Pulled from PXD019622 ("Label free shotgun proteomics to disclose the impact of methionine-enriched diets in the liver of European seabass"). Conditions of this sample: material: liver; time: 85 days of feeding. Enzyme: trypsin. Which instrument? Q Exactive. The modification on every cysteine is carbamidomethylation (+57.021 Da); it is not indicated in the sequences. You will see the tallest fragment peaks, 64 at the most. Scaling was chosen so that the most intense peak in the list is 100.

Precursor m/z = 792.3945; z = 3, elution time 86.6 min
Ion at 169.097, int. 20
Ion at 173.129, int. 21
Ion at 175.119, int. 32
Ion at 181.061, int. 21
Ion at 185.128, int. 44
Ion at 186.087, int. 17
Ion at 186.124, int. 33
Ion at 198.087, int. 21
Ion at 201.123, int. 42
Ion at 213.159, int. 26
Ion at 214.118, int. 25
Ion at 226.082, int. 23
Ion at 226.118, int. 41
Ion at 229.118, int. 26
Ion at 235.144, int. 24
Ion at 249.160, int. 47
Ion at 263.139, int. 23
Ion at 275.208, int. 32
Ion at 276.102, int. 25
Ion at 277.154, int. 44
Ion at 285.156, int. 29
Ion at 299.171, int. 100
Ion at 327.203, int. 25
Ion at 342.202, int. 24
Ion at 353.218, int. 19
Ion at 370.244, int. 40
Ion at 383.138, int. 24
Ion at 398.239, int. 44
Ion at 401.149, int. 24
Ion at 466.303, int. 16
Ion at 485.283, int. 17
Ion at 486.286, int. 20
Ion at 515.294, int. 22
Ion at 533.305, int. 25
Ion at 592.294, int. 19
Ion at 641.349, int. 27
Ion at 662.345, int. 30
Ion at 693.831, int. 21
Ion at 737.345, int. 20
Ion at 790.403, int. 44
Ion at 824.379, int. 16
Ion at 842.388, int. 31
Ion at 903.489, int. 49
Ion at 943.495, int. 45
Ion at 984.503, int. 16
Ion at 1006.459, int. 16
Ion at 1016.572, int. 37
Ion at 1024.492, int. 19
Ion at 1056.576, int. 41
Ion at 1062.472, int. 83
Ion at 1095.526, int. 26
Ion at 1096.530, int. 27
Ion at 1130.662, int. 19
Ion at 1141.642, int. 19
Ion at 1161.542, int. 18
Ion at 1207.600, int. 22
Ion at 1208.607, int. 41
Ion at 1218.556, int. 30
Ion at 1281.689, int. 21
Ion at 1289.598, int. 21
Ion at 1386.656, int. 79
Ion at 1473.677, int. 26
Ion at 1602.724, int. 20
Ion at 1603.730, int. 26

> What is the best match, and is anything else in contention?
IANVLYVESPAGVGYSYSDDKK (99%)

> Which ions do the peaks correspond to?
299.17 = b3 | 1062.47 = y9 | 1386.66 = y13 | 185.13 = b2 | 398.24 = b4 | 226.12 = internal PAG | 370.24 = a4 | 275.21 = y2 | 842.39 = y7 | 1218.56 = y11 | 285.16 = internal ANV | 1603.73 = y15 13C | 1473.68 = y14 | 214.12 = internal GVG | 327.20 = internal NVL | 1289.60 = y12 | 693.83 = y13++ | 1602.72 = y15 | 737.35 = y14++ | 592.29 = y5 | 1161.54 = y10 | 824.38 = y7-H2O

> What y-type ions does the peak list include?
y2, y5, y7, y9, y10, y11, y12, y13, y14 and y15.

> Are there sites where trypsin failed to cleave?
It contains 1, located after K21.